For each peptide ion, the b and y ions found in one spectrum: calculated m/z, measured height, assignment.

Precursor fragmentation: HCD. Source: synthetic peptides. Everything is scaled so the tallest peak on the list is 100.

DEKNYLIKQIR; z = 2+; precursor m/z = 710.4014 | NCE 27
175.119 20 y1
245.077 5 b2
288.203 10 y2
373.172 13 b3
385.766 1 y6++
416.262 24 y3
467.298 2 y7++
487.215 23 b4
524.319 22 y8++
544.357 48 y4
588.367 88 y9++
650.278 18 b5
652.888 100 y10++
657.441 49 y5
763.362 13 b6
770.525 54 y6
876.446 8 b7
933.588 42 y7
1004.541 3 b8
1047.631 51 y8
1132.600 2 b9
1175.726 3 y9
1245.684 3 b10

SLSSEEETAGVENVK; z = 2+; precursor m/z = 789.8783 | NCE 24
147.113 33 y1
201.123 77 b2
246.181 16 y2
288.155 30 b3
360.224 24 y3
489.267 64 y4
504.230 17 b5
588.335 19 y5
602.788 11 y11++
633.273 22 b6
645.357 100 y6
689.820 34 y13++
716.394 65 y7
746.362 15 y14++
817.441 82 y8
934.400 15 b9
946.484 80 y9
1075.527 89 y10
1090.490 13 b11
1204.569 33 y11
1291.601 44 y12
1378.633 76 y13

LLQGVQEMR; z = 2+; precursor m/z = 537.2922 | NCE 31
175.119 50 y1
227.175 30 b2
306.159 18 y2
355.234 10 b3
424.208 11 y7++
435.202 15 y3
480.750 9 y8++
563.261 33 y4
662.329 10 y5
719.350 89 y6
847.409 100 y7
960.493 11 y8

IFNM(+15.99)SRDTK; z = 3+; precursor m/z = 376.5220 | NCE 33
147.113 65 y1
248.160 100 y2
261.160 4 b2
303.664 4 y5++
363.187 7 y3
377.182 8 y6++
434.203 18 y7++
507.737 10 y8++
519.289 5 y4
606.321 31 y5
753.356 18 y6
867.399 12 y7

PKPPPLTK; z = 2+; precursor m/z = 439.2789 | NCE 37
147.113 21 y1
226.155 28 b2
248.160 20 y2
278.179 8 y5++
326.705 16 y6++
361.245 7 y3
458.297 26 y4
555.350 100 y5
652.403 85 y6

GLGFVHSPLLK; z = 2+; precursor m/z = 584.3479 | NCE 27
147.113 36 y1
171.113 18 b2
228.134 21 b3
260.197 20 y2
347.716 12 y6++
373.281 2 y3
375.203 20 b4
397.250 15 y7++
398.211 1 b8++
454.753 3 b9++
470.334 30 y4
470.784 21 y8++
474.271 11 b5
499.295 100 y9++
511.295 2 b10++
555.837 14 y10++
557.366 41 y5
611.330 20 b6
694.425 68 y6
698.362 15 b7
793.493 38 y7
795.415 2 b8
908.499 21 b9
940.561 5 y8
997.583 26 y9
1021.583 24 b10

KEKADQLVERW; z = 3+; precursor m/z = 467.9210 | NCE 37
205.097 5 y1
258.145 5 b2
286.656 8 b5++
361.198 20 y2
386.240 2 b3
407.227 2 b7++
457.277 4 b4
490.241 61 y3
572.304 10 b5
589.309 100 y4
700.362 9 b6
702.393 37 y5
830.452 10 y6
945.479 4 y7
1016.516 7 y8

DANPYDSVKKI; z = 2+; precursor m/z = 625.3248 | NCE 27
132.102 3 y1
187.071 28 b2
260.197 15 y2
301.114 24 b3
388.292 6 y3
398.167 4 b4
475.271 50 y8++
532.293 45 y9++
559.777 2 b10++
567.811 17 y10++
574.392 10 y5
676.257 3 b6
689.419 8 y6
852.483 11 y7
862.358 3 b8
949.535 100 y8
1063.578 8 y9
1118.548 3 b10

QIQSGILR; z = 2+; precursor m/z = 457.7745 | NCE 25
175.119 15 y1
242.150 19 b2
288.203 31 y2
337.203 19 y6++
370.208 4 b3
393.745 2 y7++
401.287 7 y3
458.309 42 y4
545.341 100 y5
673.399 100 y6
786.483 5 y7

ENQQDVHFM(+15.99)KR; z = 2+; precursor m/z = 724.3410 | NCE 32
175.119 79 y1
244.093 30 b2
303.214 30 y2
367.692 6 y5++
372.151 39 b3
417.226 14 y6++
450.249 29 y3
500.210 8 b4
538.769 15 y8++
597.318 63 y4
602.798 21 y9++
615.237 21 b5
659.820 30 y10++
714.305 10 b6
734.377 100 y5
833.445 38 y6
851.364 23 b7
948.472 54 y7
998.433 10 b8
1076.531 41 y8
1204.589 6 y9
1273.563 10 b10

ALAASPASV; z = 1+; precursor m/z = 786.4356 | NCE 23
185.128 1 b2
205.118 1 y2
256.166 2 b3
276.155 1 y3
327.203 3 b4
373.208 100 y4
414.235 17 b5
460.240 22 y5
511.287 4 b6
531.277 6 y6
582.325 11 b7
602.314 6 y7
669.357 12 b8
715.398 1 y8